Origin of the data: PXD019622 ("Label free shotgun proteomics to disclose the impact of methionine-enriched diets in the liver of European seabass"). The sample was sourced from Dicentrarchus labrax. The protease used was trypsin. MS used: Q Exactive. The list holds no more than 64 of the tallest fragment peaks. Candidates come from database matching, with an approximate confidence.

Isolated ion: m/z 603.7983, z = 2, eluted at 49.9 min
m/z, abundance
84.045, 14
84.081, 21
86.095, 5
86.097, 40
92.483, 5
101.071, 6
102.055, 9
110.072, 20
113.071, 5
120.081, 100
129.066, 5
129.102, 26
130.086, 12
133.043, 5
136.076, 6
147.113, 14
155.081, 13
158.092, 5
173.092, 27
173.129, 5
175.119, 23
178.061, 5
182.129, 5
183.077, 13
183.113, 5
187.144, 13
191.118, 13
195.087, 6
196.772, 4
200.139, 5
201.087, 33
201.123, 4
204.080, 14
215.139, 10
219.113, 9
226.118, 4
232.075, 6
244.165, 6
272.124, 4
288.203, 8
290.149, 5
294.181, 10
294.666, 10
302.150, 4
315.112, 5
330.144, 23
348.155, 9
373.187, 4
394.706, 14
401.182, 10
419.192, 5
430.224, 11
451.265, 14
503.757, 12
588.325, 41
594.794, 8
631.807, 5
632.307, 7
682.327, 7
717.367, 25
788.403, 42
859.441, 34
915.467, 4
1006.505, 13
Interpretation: EAFAAEHYLR
Assignment confidence: secure, 99%
Molecular formula: C55H79N15O16 | Error: -0.7 ppm | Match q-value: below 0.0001 | Protein: Coatomer subunit beta' (copb2, A0A8C4EJ59) | Position in protein: 803-812 | Taxon: Dicentrarchus labrax | Residues whose order the peaks leave open: E1-A2
Annotated peaks: 175.119: y1+ | 288.203: y2+ | 451.265: y3+ | 588.325: y4+ | 717.367: y5+ | 788.403: y6+ | 394.706: y6++ | 859.441: y7+ | 430.224: y7++ | 1006.505: y8+ | 503.757: y8++ | 201.087: b2+ | 348.155: b3+ | 419.192: b4+ | 158.092: y1-NH3+ | 183.077: b2-H2O+ | 330.144: b3-H2O+ | 401.182: b4-H2O+ | 102.055: a1+ | 173.092: a2+ | 594.794: parent-H2O++ | 191.118: AF-CO internal | 219.113: AF internal | 272.124: AAE internal | 290.149: AFA internal | 84.045: Imm-E-H2O | 86.097: Imm-L/I | 110.072: Imm-H | 120.081: Imm-F | 136.076: Imm-Y